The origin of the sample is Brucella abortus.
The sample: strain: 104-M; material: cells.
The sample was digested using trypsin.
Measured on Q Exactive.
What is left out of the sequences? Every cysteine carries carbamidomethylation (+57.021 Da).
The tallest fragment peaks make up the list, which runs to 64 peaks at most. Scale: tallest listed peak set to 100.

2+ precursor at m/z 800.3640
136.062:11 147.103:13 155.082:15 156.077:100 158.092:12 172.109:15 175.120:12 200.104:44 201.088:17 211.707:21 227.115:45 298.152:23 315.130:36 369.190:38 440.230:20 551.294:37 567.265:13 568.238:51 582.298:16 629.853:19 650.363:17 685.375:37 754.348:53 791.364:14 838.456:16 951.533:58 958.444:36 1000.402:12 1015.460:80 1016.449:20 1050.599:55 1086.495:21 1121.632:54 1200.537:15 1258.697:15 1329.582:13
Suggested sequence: QAAENAGGFGDAAAAAAH
Certainty: very high
PTMs: none | Theoretical neutral mass: 1598.7073 Da | Error: +3.8 ppm | Intensity explained: 61% | Protein match: proton-translocating NAD(P)(+) transhydrogenase (pntAB, Q579I8) | Observed mass: 1598.713 Da | Specificity: one end was not made by the enzyme | Residues the ladder does not order: Q1-A2, G8-F9, G10-D11
Fragment ions:
156.077 y1 +H
227.115 y2 +A
298.152 y3 +A
369.190 y4 +A
440.230 y5 +A
582.298 y7 +AA
754.348 y9 +GD
958.444 y11 +GF
1015.460 y12 +G
1086.495 y13 +A
1200.537 y14 +N
1329.582 y15 +E
200.104 b2 +QA
568.238 b6-NH3
1000.402 b11-H2O
172.109 a2
791.364 parent-H2O++
201.088 int. AE
315.130 int. AEN